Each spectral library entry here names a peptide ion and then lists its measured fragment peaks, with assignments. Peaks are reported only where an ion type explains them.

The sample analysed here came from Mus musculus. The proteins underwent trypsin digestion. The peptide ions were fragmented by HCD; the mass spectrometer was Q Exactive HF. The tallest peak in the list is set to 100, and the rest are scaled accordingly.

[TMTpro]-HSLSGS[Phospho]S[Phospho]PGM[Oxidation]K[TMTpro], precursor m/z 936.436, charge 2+
305.21 / 49 <whole tag>
414.28 / 41 <a1>
442.27 / 80 <b1>
451.32 / 63 <y1>
501.31 / 11 <a2>
511.29 / 17 <b2-H2O>
529.31 / 48 <b2>
534.36 / 17 <y2-CH4SO>
591.38 / 11 <y3-CH4SO>
614.39 / 15 <a3>
624.38 / 17 <b3-H2O>
642.39 / 35 <b3>
688.43 / 100 <y4-CH4SO>
711.41 / 18 <b4-H2O>
729.42 / 19 <b4>
752.43 / 33 <y4>
768.43 / 11 <b5-H2O>
786.44 / 27 <b5>
855.47 / 15 <b6-H3PO4>
P(correct): 98%

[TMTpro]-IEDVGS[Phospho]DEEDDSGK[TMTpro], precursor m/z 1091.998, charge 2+
245.08 / 7 <int. ED>
305.21 / 55 <whole tag>
390.30 / 36 <a1>
418.30 / 56 <b1>
451.32 / 44 <y1>
508.34 / 100 <y2>
519.35 / 7 <a2>
547.34 / 24 <b2>
595.37 / 48 <y3>
662.37 / 92 <b3>
710.40 / 36 <y4>
733.44 / 7 <a4>
761.44 / 20 <b4>
818.46 / 7 <b5>
825.43 / 13 <y5>
887.48 / 10 <b6-H3PO4>
954.47 / 5 <y6>
1002.51 / 18 <b7-H3PO4>
1043.01 / 5 <p-H3PO4++>
1065.50 / 8 <y7-H2O>
1083.51 / 8 <y7>
1131.55 / 5 <b8-H3PO4>
1324.59 / 6 <y10-H3PO4>
1375.62 / 5 <b10-H3PO4>
1423.65 / 5 <y11-H3PO4>
1490.64 / 4 <b11-H3PO4>
P(correct): 99%

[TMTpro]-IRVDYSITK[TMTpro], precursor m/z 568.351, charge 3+
136.08 / 31 <immonium Y>
287.70 / 14 <b2++>
305.21 / 34 <whole tag>
390.30 / 13 <a1>
394.75 / 100 <b4++>
418.30 / 25 <b1>
451.32 / 54 <y1>
519.80 / 17 <b6++>
552.37 / 52 <y2>
557.37 / 29 <b2-NH3>
562.34 / 10 <p-H2O+++>
576.34 / 9 <b7++>
656.44 / 10 <b3-NH3>
665.45 / 12 <y3>
752.48 / 13 <y4>
771.47 / 32 <b4-NH3>
788.50 / 39 <b4>
915.55 / 15 <y5>
1010.59 / 10 <a6>
1038.59 / 14 <b6>
P(correct): 99%

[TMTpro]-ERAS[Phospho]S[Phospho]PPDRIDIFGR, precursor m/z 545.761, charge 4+
120.08 / 25 <immonium F>
157.11 / 6 <y1-H2O>
158.09 / 21 <y1-NH3>
175.12 / 34 <y1>
215.11 / 9 <y2-NH3>
232.14 / 8 <y2>
295.68 / 48 <b2++>
305.21 / 9 <whole tag>
310.14 / 5 <int. PPD>
331.20 / 9 <b3++>
362.18 / 8 <y3-NH3>
365.71 / 28 <b4-H3PO4++>
379.21 / 20 <y3>
385.22 / 7 <int. DRI>
434.26 / 20 <b1>
438.76 / 40 <y7++>
492.29 / 98 <y4>
536.28 / 6 <y9-NH3++>
573.33 / 14 <b2-NH3>
584.32 / 14 <y10-H2O++>
593.32 / 100 <y10++>
607.32 / 27 <y5>
627.83 / 9 <y11-H3PO4++>
644.37 / 5 <b3-NH3>
694.35 / 22 <int. PPDRID>
720.41 / 25 <y6>
859.48 / 6 <y7-NH3>
1071.56 / 13 <y9-NH3>
P(correct): 99%